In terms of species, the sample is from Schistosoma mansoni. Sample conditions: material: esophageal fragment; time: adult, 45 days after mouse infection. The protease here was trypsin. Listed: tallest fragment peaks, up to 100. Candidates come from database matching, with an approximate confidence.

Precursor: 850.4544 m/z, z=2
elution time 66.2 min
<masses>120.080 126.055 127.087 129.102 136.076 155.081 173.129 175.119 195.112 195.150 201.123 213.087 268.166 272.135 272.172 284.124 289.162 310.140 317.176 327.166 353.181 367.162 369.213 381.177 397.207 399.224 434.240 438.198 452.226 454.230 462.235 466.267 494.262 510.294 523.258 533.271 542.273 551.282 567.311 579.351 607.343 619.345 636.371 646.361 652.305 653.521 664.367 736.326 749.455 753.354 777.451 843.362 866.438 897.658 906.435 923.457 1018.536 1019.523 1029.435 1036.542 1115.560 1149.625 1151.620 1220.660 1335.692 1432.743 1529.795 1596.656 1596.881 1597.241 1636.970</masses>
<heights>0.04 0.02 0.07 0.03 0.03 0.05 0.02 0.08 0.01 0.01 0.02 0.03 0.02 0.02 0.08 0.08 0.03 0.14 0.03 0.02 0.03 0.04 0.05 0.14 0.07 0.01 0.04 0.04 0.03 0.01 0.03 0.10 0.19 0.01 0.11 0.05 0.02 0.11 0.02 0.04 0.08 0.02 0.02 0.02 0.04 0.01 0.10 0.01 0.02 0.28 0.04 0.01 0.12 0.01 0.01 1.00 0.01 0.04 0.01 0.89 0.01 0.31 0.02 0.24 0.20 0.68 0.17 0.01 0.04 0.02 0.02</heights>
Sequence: LGPPDAILGITEAYNR
ID confidence: 0.99
Could also be: none close
Chemical formula: C76H122N20O24
Precursor error: +0.1 ppm
Bonds covered: 14 of 15
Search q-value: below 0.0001
Residues whose order the peaks leave open: L1-G2
Ions assigned:
- 175.119: y1
- 289.162: y2
- 452.226: y3
- 523.258: y4
- 652.305: y5
- 753.354: y6
- 866.438: y7
- 923.457: y8
- 462.235: y8^2+
- 1036.542: y9
- 1149.625: y10
- 1220.660: y11
- 1335.692: y12
- 1432.743: y13
- 1529.795: y14
- 268.166: b3
- 551.282: b6
- 664.367: b7
- 777.451: b8
- 272.135: y2-17
- 736.326: y6-17
- 906.435: y8-17
- 1018.536: y9-18
- 1019.523: y9-17
- 533.271: b6-18
- 646.361: b7-18
- 636.371: a7
- 749.455: a8
- 127.087: internal GP-28
- 155.081: internal GP
- 195.112: internal PP
- 213.087: internal PD
- 284.124: internal PDA
- 310.140: internal PPD
- 367.162: internal GPPD
- 381.177: internal PPDA
- 397.207: internal PDAI
- 494.262: internal PPDAI
- 510.294: internal PDAIL
- 567.311: internal PDAILG
- 607.343: internal PPDAIL
- 136.076: immonium Y